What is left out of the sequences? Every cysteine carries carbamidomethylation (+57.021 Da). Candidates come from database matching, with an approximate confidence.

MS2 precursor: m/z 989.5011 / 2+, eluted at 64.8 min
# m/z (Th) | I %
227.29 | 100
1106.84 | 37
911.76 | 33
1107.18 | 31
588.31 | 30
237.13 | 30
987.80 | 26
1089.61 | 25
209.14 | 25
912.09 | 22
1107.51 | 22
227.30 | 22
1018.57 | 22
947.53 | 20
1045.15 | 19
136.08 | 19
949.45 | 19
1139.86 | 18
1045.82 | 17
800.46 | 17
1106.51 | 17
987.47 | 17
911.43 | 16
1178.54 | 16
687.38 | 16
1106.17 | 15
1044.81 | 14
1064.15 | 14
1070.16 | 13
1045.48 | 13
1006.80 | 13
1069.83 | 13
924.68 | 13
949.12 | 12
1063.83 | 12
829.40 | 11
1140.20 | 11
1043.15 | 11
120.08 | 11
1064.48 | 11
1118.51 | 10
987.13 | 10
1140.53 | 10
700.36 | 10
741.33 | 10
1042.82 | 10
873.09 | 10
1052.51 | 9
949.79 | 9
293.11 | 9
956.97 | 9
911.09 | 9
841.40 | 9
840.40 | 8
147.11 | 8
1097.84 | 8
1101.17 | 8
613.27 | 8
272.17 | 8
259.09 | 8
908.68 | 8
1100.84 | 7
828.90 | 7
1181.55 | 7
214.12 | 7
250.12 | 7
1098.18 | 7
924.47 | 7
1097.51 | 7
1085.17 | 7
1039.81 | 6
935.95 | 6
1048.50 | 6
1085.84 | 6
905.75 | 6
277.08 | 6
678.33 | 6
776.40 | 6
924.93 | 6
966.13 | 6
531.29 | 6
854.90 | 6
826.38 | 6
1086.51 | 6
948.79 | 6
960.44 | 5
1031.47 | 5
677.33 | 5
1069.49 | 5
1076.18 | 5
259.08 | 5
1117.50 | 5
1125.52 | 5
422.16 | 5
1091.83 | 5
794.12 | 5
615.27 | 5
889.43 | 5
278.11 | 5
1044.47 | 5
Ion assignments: y2 +PR at 272.17, y5 +SAT at 531.29, y6 +G at 588.31, y7 +V at 687.38, y8 +L at 800.46, y9 +F at 947.53, y10 +A at 1018.57, y11 +A at 1089.61, b8 at 960.44, b9 +A at 1031.47, b10 +F at 1178.54, immonium F at 120.08
Top candidate: LLEM(ox)EEQAAFLVGSATPR
Estimated confidence: probable
Not ruled out: n/a
Elemental formula: C86H140N22O29S | Precursor error: -0.0 ppm | Cleavages seen: 8 of 17 | Source protein: Amine oxidase [copper-containing] 3 (AOC3, Q16853) | Location: 568-585 | Taxon: Homo sapiens | Measured neutral mass: 1976.988 Da | Order not shown by the fragments: L1-Q7, S14-T16, P17-R18

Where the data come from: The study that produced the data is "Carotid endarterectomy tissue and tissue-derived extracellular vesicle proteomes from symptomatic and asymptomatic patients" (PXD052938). Organism(s): Homo sapiens. Protease for the digest: trypsin. MS2 spectra: HCD, acquired on Orbitrap Exploris 480.